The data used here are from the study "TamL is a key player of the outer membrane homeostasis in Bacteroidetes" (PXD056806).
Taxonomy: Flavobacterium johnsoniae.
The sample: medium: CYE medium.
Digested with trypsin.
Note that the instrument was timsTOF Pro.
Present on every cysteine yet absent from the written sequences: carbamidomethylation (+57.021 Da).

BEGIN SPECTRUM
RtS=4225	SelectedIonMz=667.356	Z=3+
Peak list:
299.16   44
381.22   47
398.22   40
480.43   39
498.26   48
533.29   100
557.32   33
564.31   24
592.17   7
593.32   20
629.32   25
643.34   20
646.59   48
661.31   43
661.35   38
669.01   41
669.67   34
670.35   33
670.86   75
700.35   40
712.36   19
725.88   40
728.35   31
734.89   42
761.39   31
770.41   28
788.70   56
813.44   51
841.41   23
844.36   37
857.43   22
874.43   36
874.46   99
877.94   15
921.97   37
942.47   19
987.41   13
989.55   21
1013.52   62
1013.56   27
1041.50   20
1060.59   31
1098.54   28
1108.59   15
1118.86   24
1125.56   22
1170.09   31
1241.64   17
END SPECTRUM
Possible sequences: {"EALKEEIEAINVQLSEGK": "probable"}
PTMs: none
Calculated mass: 1999.0474 Da
Intensity explained: 37%
Bond coverage: 7 of 17
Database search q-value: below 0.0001
Source protein: Outer membrane protein beta-barrel domain-containing protein (Fjoh_1789, A5FIZ8)
Protein's organism: Flavobacterium johnsoniae
Observed mass: 1999.046 Da
Order taken from the database: E1-E6, N11-V12, L14-K18
Annotated peaks: 533.29 is y5+, 661.35 is y6+, 874.46 is y8+, 700.35 is b6+, 813.44 is b7+, 942.47 is b8+, 1013.52 is b9+, 670.35 is b12++, 643.34 is y6-H2O+, 857.43 is y8-NH3+, 398.22 is b7-H2O++, 498.26 is b9-H2O++, 1108.59 is b10-H2O+, 725.88 is b13-NH3++